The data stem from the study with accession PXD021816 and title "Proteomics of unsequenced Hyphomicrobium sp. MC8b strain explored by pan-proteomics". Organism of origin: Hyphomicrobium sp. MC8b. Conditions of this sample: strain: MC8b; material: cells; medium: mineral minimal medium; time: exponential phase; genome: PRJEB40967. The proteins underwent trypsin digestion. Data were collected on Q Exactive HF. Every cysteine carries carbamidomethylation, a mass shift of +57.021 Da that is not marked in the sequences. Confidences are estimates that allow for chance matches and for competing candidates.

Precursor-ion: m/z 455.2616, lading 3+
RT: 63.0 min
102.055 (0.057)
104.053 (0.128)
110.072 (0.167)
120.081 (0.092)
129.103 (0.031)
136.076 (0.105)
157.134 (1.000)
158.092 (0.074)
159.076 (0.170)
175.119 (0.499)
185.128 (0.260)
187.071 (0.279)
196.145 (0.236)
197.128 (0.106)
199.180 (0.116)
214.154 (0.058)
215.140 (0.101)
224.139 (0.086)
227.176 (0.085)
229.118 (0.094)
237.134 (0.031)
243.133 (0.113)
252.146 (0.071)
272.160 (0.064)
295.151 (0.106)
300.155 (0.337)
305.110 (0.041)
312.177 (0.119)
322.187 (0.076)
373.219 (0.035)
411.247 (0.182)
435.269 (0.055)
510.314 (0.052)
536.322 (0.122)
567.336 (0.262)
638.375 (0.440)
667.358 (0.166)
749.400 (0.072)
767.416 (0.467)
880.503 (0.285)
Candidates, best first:
#1 ALDALLEAGVVHR (0.99)
PTMs: none; Formula: C60H102N18O18; Mass error: +0.7 ppm; Explained intensity: 79%; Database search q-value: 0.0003; Precursor neutral mass: 1362.763 Da; Stretches of unproven order: A1-L2, A4-L5
What each peak is:
  157.134 a2
  175.119 y1
  767.416 y7
  638.375 y6
  300.155 b3
  880.503 y8
  187.071 internal-DA
  567.336 y5
  185.128 b2
  411.247 y3
  159.076 internal-DA-CO
  110.072 Imm-H
  312.177 y2
  199.180 internal-LL-CO
  243.133 internal-LE
  295.151 y2-NH3
  215.140 internal-LE-CO
  229.118 internal-LD
  227.176 internal-LL
  158.092 y1-NH3
  749.400 y7-H2O
  272.160 a3
  102.055 Imm-E
  510.314 y4
  237.134 internal-VH